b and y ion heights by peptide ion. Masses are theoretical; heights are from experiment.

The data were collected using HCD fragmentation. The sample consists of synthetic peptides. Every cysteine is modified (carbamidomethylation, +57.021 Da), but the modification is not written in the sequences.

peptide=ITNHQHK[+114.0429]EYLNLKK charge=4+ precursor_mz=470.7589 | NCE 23
589.648, int 999 <y13^3>
555.966, int 390 <y12^3>
502.335, int 90 <y4>
215.139, int 50 <b2>
575.335, int 50 <y8^2>
517.951, int 40 <y11^3>
746.868, int 40 <b11^2>
147.113, int 30 <y1>
388.292, int 30 <y3>
633.305, int 30 <b9^2>
803.410, int 30 <b12^2>
275.208, int 20 <y2>
429.579, int 20 <y9^3>
498.248, int 20 <b11^3>
615.419, int 20 <y5>
643.864, int 20 <y9^2>
689.847, int 20 <b10^2>
776.423, int 20 <y11^2>
366.183, int 10 <b6^2>
389.745, int 10 <y6^2>
487.252, int 10 <b7^2>
535.943, int 10 <b12^3>
551.773, int 10 <b8^2>
578.641, int 10 <b13^3>
707.894, int 10 <y10^2>
907.525, int 10 <y7>

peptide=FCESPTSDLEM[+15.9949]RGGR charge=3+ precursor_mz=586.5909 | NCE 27
725.833, int 999 <y13^2>
661.312, int 509 <y12^2>
617.796, int 440 <y11^2>
308.106, int 280 <b2>
805.849, int 250 <y14^2>
437.149, int 60 <b3>
417.716, int 50 <y7^2>
524.181, int 40 <b4>
569.269, int 20 <y10^2>
518.746, int 10 <y9^2>

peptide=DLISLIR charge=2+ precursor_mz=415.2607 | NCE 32
488.319, int 999 <y4>
601.403, int 765 <y5>
175.119, int 222 <y1>
229.118, int 222 <b2>
401.287, int 111 <y3>
288.203, int 62 <y2>
342.202, int 12 <b3>

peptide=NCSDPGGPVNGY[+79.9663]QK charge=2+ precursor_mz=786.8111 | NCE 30
1096.482, int 999 <y10>
275.081, int 490 <b2>
548.745, int 270 <y10^2>
477.140, int 210 <b4>
885.387, int 210 <y7>
689.265, int 200 <y5>
575.223, int 150 <y4>
1298.541, int 150 <y12>
999.430, int 140 <y9>
942.408, int 130 <y8>
1211.509, int 90 <y11>
362.113, int 40 <b3>
688.236, int 40 <b7>
518.201, int 20 <y3>
884.357, int 20 <b9>
147.113, int 10 <y1>

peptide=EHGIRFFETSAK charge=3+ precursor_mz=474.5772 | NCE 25
578.311, int 999 <y10^2>
267.109, int 180 <b2>
147.113, int 100 <y1>
493.259, int 70 <y8^2>
549.801, int 60 <y9^2>
406.230, int 50 <y4>
646.841, int 50 <y11^2>
535.272, int 40 <y5>
602.791, int 40 <b10^2>
508.751, int 30 <b8^2>
559.275, int 30 <b9^2>
638.309, int 30 <b11^2>
218.150, int 20 <y2>
297.161, int 10 <b5^2>
305.182, int 10 <y3>
370.696, int 10 <b6^2>
682.341, int 10 <y6>

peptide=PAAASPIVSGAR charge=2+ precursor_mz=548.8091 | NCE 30
699.415, int 999 <y7>
928.521, int 679 <y10>
786.447, int 609 <y8>
240.134, int 470 <b3>
169.097, int 450 <b2>
857.484, int 380 <y9>
999.558, int 330 <y11>
311.171, int 240 <b4>
398.203, int 200 <b5>
390.210, int 60 <y4>
350.211, int 50 <y7^2>
489.278, int 50 <y5>
175.119, int 40 <y1>
602.362, int 40 <y6>
303.178, int 30 <y3>
393.727, int 30 <y8^2>
608.340, int 20 <b7>
495.256, int 10 <b6>

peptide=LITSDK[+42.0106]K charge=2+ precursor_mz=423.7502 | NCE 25
620.325, int 999 <y5>
227.175, int 210 <b2>
317.218, int 90 <y2>
519.277, int 80 <y4>
733.409, int 80 <y6>
147.113, int 40 <y1>
415.255, int 30 <b4>
432.245, int 30 <y3>
310.666, int 20 <y5^2>
328.223, int 20 <b3>
367.208, int 10 <y6^2>